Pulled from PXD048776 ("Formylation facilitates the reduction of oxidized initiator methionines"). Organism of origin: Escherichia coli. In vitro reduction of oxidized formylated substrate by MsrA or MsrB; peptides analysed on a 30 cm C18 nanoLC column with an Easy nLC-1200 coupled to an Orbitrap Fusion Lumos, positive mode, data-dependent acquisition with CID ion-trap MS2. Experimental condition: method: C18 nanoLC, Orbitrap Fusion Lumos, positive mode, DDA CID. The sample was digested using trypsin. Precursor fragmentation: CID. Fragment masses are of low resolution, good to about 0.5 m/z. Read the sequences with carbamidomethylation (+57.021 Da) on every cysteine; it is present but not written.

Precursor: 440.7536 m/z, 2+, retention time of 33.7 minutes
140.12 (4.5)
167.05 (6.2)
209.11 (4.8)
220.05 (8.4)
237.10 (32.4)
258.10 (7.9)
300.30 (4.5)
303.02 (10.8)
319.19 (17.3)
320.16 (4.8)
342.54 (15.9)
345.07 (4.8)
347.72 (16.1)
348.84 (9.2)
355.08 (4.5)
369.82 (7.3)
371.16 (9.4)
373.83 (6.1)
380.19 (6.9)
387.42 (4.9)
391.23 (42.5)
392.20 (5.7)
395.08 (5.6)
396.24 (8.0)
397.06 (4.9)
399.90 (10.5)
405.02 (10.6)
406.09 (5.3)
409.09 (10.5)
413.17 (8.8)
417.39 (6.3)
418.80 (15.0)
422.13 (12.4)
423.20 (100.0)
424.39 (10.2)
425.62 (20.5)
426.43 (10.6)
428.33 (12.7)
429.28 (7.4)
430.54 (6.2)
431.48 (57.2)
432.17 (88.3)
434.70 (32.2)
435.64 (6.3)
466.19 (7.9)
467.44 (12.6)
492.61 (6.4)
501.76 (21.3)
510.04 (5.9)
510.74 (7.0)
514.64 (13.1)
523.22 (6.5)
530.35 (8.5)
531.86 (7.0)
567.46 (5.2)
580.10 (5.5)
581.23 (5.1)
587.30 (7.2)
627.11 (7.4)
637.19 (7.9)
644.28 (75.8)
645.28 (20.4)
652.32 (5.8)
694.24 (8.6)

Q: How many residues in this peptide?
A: Residues: 8.

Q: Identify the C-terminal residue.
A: Arginine (R)

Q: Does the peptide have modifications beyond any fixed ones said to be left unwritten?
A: Modifications to report: none.

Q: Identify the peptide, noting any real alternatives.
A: VHGLEGLR
Match probability: 0.95
Other candidates: none close

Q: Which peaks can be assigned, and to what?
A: y5 = 587.30 | y6 = 644.28 | y7^2 = 391.23 | b2 = 237.10 | a2 = 209.11 | precursor-H2O^2 = 432.17 | y6 iso1 = 645.28

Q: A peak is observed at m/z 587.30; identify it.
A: The signal at m/z 587.30 is annotated y5: the last 5 residues (LEGLR), charge 1+.